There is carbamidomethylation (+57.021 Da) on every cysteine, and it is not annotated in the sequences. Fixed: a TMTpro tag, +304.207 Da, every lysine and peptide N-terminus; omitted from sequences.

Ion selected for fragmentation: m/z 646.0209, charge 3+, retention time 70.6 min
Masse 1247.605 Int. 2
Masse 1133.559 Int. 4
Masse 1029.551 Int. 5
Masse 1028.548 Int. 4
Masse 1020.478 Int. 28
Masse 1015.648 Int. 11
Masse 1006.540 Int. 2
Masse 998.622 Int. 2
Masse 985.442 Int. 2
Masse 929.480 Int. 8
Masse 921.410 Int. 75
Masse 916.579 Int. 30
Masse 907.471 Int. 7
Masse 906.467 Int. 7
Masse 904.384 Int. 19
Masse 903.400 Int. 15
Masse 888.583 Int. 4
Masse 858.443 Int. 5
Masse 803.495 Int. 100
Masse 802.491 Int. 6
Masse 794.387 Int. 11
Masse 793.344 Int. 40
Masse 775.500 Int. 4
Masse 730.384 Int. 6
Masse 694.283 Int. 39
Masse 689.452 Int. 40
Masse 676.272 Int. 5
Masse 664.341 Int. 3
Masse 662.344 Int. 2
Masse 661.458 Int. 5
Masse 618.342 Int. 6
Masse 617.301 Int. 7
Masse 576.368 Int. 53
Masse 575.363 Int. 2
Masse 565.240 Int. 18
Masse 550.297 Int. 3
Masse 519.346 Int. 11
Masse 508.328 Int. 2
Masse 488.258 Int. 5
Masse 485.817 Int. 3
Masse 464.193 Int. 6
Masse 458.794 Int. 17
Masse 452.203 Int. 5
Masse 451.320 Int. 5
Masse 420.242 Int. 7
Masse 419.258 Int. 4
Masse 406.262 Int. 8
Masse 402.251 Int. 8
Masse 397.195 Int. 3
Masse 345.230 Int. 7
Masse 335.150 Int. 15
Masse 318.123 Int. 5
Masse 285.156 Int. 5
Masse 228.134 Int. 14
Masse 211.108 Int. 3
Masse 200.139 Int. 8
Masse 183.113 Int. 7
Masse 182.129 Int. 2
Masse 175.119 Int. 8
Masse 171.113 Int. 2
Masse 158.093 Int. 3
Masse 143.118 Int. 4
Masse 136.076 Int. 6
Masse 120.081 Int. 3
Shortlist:
1) TLGINLVQVETECR (99%)
Mods: only the fixed ones
Elemental formula: C76[13C]7H143N21[15N]2O27S
Error: -0.6 ppm
Explained intensity: 78%
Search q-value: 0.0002
Species: Mus musculus
Observed mass: 1935.041 Da
What each peak is:
Masse 1247.605 Int. 2 = y_10
Masse 1133.559 Int. 4 = y_9
Masse 1029.551 Int. 5 = none
Masse 1028.548 Int. 4 = none
Masse 1020.478 Int. 28 = y_8
Masse 1015.648 Int. 11 = b_7
Masse 1006.540 Int. 2 = none
Masse 998.622 Int. 2 = b_7-NH3
Masse 985.442 Int. 2 = none
Masse 929.480 Int. 8 = none
Masse 921.410 Int. 75 = y_7
Masse 916.579 Int. 30 = b_6
Masse 907.471 Int. 7 = none
Masse 906.467 Int. 7 = none
Masse 904.384 Int. 19 = y_7-NH3
Masse 903.400 Int. 15 = y_7-H2O
Masse 888.583 Int. 4 = a_6
Masse 858.443 Int. 5 = none
Masse 803.495 Int. 100 = b_5
Masse 802.491 Int. 6 = none
Masse 794.387 Int. 11 = none
Masse 793.344 Int. 40 = y_6
Masse 775.500 Int. 4 = a_5
Masse 730.384 Int. 6 = none
Masse 694.283 Int. 39 = y_5
Masse 689.452 Int. 40 = b_4
Masse 676.272 Int. 5 = y_5-H2O
Masse 664.341 Int. 3 = none
Masse 662.344 Int. 2 = none
Masse 661.458 Int. 5 = a_4
Masse 618.342 Int. 6 = none
Masse 617.301 Int. 7 = none
Masse 576.368 Int. 53 = b_3
Masse 575.363 Int. 2 = none
Masse 565.240 Int. 18 = y_4
Masse 550.297 Int. 3 = none
Masse 519.346 Int. 11 = b_2
Masse 508.328 Int. 2 = none
Masse 488.258 Int. 5 = none
Masse 485.817 Int. 3 = none
Masse 464.193 Int. 6 = y_3
Masse 458.794 Int. 17 = none
Masse 452.203 Int. 5 = y_7-H2O²⁺
Masse 451.320 Int. 5 = none
Masse 420.242 Int. 7 = none
Masse 419.258 Int. 4 = none
Masse 406.262 Int. 8 = b_1
Masse 402.251 Int. 8 = none
Masse 397.195 Int. 3 = none
Masse 345.230 Int. 7 = none
Masse 335.150 Int. 15 = y_2
Masse 318.123 Int. 5 = y_2-NH3
Masse 285.156 Int. 5 = int(GIN)
Masse 228.134 Int. 14 = int(IN)
Masse 211.108 Int. 3 = none
Masse 200.139 Int. 8 = int(IN-CO)
Masse 183.113 Int. 7 = none
Masse 182.129 Int. 2 = none
Masse 175.119 Int. 8 = y_1
Masse 171.113 Int. 2 = int(LG)
Masse 158.093 Int. 3 = y_1-NH3
Masse 143.118 Int. 4 = int(LG-CO)
Masse 136.076 Int. 6 = none
Masse 120.081 Int. 3 = none

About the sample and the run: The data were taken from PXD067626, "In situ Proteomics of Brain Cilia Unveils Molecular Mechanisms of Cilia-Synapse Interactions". Sample source (organism): Mus musculus. Conditions of this sample: extract: streptavidin-enriched biotinylated proteins; fraction: fraction 6. The digest was prepared with trypsin. Fragmentation: HCD.